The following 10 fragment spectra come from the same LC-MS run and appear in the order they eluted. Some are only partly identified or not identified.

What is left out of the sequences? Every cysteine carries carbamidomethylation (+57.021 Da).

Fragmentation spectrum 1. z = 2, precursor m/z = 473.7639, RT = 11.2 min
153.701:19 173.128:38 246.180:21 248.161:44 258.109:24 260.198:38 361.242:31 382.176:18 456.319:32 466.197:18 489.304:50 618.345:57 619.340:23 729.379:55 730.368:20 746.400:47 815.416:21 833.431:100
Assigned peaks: 833.431 y(8)+, 618.345 y(6)+, 729.379 y(7)-NH3+, 489.304 y(5)+, 746.400 y(7)+, 248.161 y(2)+, 173.128 a(2)+, 361.242 y(3)+, 258.109 int QQ(deam), 815.416 y(8)-H2O+
Rank 1: LSQQ(deam)GAITK
Certainty: 99%

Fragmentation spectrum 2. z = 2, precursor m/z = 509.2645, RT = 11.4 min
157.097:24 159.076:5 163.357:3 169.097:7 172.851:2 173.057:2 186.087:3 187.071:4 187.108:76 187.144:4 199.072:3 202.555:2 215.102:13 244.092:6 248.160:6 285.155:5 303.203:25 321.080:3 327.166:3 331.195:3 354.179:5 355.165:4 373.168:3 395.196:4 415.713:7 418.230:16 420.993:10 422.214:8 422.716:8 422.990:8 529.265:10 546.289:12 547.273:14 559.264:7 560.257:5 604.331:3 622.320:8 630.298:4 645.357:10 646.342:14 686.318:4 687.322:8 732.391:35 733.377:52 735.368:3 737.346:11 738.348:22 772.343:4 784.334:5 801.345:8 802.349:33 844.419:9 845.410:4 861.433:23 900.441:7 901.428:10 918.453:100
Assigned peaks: 918.453 y(9)+, 187.108 int SV, 733.377 y(7)+, 303.203 y(3)+, 157.097 b(2)+, 861.433 y(8)+, 418.230 y(4)+, 547.273 y(5)+, 646.342 y(6)+, 529.265 y(5)-H2O+, 901.428 y(9)-NH3+, 422.716 y(8)-H2O++ isotope, 422.214 y(8)-H2O++, 169.097 int SV-H2O, 900.441 y(9)-H2O+, 354.179 b(4)-H2O+, 285.155 b(3)+, 355.165 b(4)-NH3+, 772.343 b(8)+, 186.087 int GQ, 173.057 int DG
Rank 1: VGQSVQ(deam)DGVK
Certainty: 95%

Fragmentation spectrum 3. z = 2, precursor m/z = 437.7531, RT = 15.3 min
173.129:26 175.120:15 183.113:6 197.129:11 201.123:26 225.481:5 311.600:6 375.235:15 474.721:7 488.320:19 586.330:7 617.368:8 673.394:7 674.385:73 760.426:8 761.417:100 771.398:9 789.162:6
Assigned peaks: 761.417 y(7)+, 674.385 y(6)+, 173.129 a(2)+, 201.123 b(2)+, 488.320 y(4)+, 175.120 y(1)+, 375.235 y(3)+, 617.368 y(5)+, 183.113 b(2)-H2O+
Rank 1: LSGQ(deam)ITVR
Certainty: 99%

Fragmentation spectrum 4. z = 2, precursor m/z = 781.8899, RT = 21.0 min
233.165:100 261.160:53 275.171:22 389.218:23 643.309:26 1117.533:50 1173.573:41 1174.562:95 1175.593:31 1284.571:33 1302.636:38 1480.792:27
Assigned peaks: 233.165 a(2)+, 1174.562 y(11)+, 261.160 b(2)+, 1117.533 y(10)+, 389.218 b(3)+, 275.171 y(2)+
Rank 1: FLQGPETDQ(deam)ATVQK
Certainty: 60%
Competing matches: FLQGPETDQATVQ(deam)K (15%); none of these (25%)
The doubt is over which residue is modified.

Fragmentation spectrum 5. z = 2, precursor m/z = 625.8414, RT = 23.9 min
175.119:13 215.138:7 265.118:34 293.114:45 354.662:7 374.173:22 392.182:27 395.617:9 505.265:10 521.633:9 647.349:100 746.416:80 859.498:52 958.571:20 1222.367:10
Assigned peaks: 647.349 y(7)+, 746.416 y(8)+, 859.498 y(9)+, 293.114 b(2)+, 265.118 a(2)+, 392.182 b(3)+, 374.173 b(3)-H2O+, 958.571 y(10)+, 175.119 y(1)+, 505.265 b(4)+
Rank 1: Q(deam)YVLVGSAGTVR
Certainty: 90%

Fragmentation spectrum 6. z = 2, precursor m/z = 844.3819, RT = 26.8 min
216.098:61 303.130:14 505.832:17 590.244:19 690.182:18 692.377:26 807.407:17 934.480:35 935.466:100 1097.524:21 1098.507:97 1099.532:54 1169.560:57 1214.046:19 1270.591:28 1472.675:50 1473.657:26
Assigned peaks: 935.466 y(8)+, 1098.507 y(9)+, 216.098 b(2)+, 1169.560 y(10)+, 1472.675 y(13)+, 1270.591 y(11)+, 692.377 y(5)+, 590.244 b(6)+, 807.407 y(6)+, 303.130 b(3)+
Rank 1: SQSDTAYGAN(deam)FELQR
Certainty: 95%

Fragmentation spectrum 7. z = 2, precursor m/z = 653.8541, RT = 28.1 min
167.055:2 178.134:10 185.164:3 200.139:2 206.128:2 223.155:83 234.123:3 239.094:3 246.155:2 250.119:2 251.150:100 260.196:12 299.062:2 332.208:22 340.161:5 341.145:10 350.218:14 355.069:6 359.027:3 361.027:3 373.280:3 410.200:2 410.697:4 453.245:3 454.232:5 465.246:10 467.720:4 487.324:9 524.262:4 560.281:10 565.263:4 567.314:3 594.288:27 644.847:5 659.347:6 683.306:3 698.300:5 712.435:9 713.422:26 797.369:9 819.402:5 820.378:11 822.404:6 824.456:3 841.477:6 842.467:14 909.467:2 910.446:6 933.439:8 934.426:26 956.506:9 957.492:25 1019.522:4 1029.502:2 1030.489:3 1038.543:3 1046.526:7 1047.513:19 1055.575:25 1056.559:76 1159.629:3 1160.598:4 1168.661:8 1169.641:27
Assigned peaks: 251.150 b(2)+, 223.155 a(2)+, 1056.559 y(9)+, 1169.641 y(10)+, 594.288 b(5)+, 713.422 y(6)+, 934.426 b(8)+, 957.492 y(8)+, 332.208 b(3)-H2O+, 1047.513 b(9)+, 842.467 y(7)+, 350.218 b(3)+, 260.196 y(2)+, 820.378 b(7)+, 465.246 b(4)+, 341.145 int PQ(deam)N, 487.324 y(4)+, 454.232 int PQ(deam)NL, 644.847 parent-H2O++, 410.697 b(7)++, 467.720 b(8)++, 1019.522 a(9)+, 1160.598 b(10)+, 524.262 b(9)++, 567.314 int PQ(deam)NLI, 373.280 y(3)+, 824.456 y(7)-H2O+, 1038.543 y(9)-H2O+, 1030.489 b(9)-NH3+, 1029.502 b(9)-H2O+
Rank 1: HLVDEPQ(deam)NLIK
Certainty: 95%

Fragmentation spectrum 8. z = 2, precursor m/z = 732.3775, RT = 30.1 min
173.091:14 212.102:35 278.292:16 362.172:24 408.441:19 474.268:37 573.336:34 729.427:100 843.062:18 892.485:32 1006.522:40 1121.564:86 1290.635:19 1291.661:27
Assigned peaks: 729.427 y(7)+, 1121.564 y(10)+, 1006.522 y(9)+, 474.268 y(4)+, 212.102 b(3)-H2O+, 573.336 y(5)+, 892.485 y(8)+, 1291.661 y(12)+, 173.091 b(2)+
Rank 1: ATGLDNYGVVGLQ(deam)R
Certainty: 95%

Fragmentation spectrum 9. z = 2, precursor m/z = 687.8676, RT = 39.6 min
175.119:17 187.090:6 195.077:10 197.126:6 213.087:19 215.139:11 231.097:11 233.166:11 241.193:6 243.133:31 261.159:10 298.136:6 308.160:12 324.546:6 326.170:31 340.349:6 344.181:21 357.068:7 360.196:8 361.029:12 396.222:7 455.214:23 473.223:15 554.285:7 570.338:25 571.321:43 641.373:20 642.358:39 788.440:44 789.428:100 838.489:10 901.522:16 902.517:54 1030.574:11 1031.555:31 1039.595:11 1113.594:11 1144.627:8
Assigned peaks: 789.428 y(7)+, 902.517 y(8)+, 571.321 y(5)+, 642.358 y(6)+, 326.170 b(3)-H2O+, 1031.555 y(9)+, 243.133 int LE, 455.214 b(4)-H2O+, 344.181 b(3)+, 213.087 b(2)-H2O+, 175.119 y(1)+, 473.223 b(4)+, 215.139 int TL, 231.097 b(2)+, 233.166 int IF-CO, 261.159 int IF, 1144.627 y(10)+, 554.285 y(5)-NH3+
Rank 1: ETLEIFAPLAN(deam)R
Certainty: 80%
Competing matches: none of these (20%)

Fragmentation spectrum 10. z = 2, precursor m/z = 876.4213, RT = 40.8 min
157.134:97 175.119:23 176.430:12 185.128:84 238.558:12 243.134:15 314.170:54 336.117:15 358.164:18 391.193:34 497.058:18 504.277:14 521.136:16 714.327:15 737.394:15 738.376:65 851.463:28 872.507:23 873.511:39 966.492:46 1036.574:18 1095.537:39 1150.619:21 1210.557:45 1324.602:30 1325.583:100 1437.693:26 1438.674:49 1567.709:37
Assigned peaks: 1325.583 y(11)+, 157.134 a(2)+, 185.128 b(2)+, 738.376 y(6)+, 314.170 b(3)+, 1438.674 y(12)+, 966.492 y(8)+, 1210.557 y(10)+, 1095.537 y(9)+, 1567.709 y(13)+, 391.193 y(3)+, 851.463 y(7)+, 175.119 y(1)+, 243.134 int IE, 504.277 y(4)+
Rank 1: AIELDDEDISFITN(deam)R
Certainty: 98%

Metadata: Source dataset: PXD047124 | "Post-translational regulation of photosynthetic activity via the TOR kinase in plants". Sample origin: Nicotiana benthamiana. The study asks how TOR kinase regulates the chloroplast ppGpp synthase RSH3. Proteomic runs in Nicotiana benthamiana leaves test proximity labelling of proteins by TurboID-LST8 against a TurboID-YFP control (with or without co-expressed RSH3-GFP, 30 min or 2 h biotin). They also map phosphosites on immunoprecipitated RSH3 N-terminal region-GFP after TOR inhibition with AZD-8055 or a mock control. Sample details: material: leaf; treatment: biotin labelling; extract: streptavidin enrichment of biotinylated proteins. Proteins were subjected to digestion with trypsin. Spectra were acquired by HCD fragmentation; the instrument was Q Exactive.